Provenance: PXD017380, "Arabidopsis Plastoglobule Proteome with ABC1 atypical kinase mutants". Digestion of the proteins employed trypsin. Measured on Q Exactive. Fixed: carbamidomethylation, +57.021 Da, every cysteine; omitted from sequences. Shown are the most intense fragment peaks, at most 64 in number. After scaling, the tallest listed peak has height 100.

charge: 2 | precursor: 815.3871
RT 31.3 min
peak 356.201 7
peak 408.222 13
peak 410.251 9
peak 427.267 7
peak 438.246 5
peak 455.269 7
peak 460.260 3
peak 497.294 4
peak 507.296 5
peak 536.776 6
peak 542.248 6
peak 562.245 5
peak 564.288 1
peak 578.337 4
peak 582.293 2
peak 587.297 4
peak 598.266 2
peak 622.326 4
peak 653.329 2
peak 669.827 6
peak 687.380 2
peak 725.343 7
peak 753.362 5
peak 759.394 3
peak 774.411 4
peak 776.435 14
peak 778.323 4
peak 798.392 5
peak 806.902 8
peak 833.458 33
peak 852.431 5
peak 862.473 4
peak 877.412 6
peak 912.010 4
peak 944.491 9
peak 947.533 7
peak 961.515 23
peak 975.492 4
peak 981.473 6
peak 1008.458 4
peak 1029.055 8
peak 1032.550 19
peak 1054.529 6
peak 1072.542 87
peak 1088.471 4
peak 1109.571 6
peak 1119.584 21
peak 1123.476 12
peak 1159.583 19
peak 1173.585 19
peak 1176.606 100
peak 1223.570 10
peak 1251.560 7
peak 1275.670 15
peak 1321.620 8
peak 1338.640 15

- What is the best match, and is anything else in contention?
  1) YQNDKEVMDVFNK (prob. 0.99)

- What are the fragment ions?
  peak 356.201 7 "n/a"
peak 408.222 13 "y3"
peak 410.251 9 "n/a"
peak 427.267 7 "n/a"
peak 438.246 5 "n/a"
peak 455.269 7 "n/a"
peak 460.260 3 "n/a"
peak 497.294 4 "n/a"
peak 507.296 5 "y4"
peak 536.776 6 "n/a"
peak 542.248 6 "n/a"
peak 562.245 5 "b9^2"
peak 564.288 1 "n/a"
peak 578.337 4 "n/a"
peak 582.293 2 "n/a"
peak 587.297 4 "n/a"
peak 598.266 2 "n/a"
peak 622.326 4 "y5"
peak 653.329 2 "n/a"
peak 669.827 6 "y11^2"
peak 687.380 2 "n/a"
peak 725.343 7 "y12-17^2"
peak 753.362 5 "y6"
peak 759.394 3 "n/a"
peak 774.411 4 "n/a"
peak 776.435 14 "n/a"
peak 778.323 4 "b6"
peak 798.392 5 "n/a"
peak 806.902 8 "n/a"
peak 833.458 33 "n/a"
peak 852.431 5 "y7"
peak 862.473 4 "n/a"
peak 877.412 6 "b7"
peak 912.010 4 "n/a"
peak 944.491 9 "n/a"
peak 947.533 7 "n/a"
peak 961.515 23 "n/a"
peak 975.492 4 "n/a"
peak 981.473 6 "y8"
peak 1008.458 4 "b8"
peak 1029.055 8 "n/a"
peak 1032.550 19 "n/a"
peak 1054.529 6 "n/a"
peak 1072.542 87 "n/a"
peak 1088.471 4 "n/a"
peak 1109.571 6 "y9"
peak 1119.584 21 "n/a"
peak 1123.476 12 "b9"
peak 1159.583 19 "n/a"
peak 1173.585 19 "n/a"
peak 1176.606 100 "n/a"
peak 1223.570 10 "n/a"
peak 1251.560 7 "n/a"
peak 1275.670 15 "n/a"
peak 1321.620 8 "y11-17"
peak 1338.640 15 "y11"

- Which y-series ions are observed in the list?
  y3, y4, y5, y6, y7, y8, y9 and y11.